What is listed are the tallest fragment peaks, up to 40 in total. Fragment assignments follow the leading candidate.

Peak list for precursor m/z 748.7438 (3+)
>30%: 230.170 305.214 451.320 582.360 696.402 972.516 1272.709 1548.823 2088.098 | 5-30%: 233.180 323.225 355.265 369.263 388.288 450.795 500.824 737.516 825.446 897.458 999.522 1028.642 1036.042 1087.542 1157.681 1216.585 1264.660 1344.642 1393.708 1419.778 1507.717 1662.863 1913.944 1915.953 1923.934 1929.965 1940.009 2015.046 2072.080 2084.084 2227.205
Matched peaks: 305.214 [tag ion], 369.263 [b1++], 450.795 [b2++], 451.320 [y1+], 582.360 [y2+], 696.402 [y3+], 737.516 [b1+], 825.446 [y4+], 897.458 [b9++], 972.516 [y5+], 1028.642 [b3+], 1087.542 [y6+], 1157.681 [b4+], 1216.585 [y7+], 1272.709 [b5+], 1344.642 [y8+], 1419.778 [b6+], 1507.717 [y9+], 1548.823 [b7+], 1662.863 [b8+]
Candidate sequences:
#1 (+304.21)-K(+304.21)YQEDFENMK(+304.21) (confidence 99%)
Modified residues: a TMTpro tag on the N-terminus, a TMTpro tag on K1 and a TMTpro tag on K10
Calculated mass: 2243.2078 Da
Error: +0.8 ppm
Bond coverage: 9 of 9
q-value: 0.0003
Residues the ladder does not order: none

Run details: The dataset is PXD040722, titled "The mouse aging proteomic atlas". Source species: Mus musculus. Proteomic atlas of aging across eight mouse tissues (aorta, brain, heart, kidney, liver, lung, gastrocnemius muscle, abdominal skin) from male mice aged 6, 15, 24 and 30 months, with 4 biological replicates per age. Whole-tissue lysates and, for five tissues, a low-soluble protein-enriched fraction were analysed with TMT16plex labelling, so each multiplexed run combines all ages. The sample: strain: C57BL/6J; genotype: wild type; mixed in run: ages 6, 15, 24 and 30 months. Proteins were cut into peptides with trypsin. These spectra were measured on Orbitrap Fusion Lumos.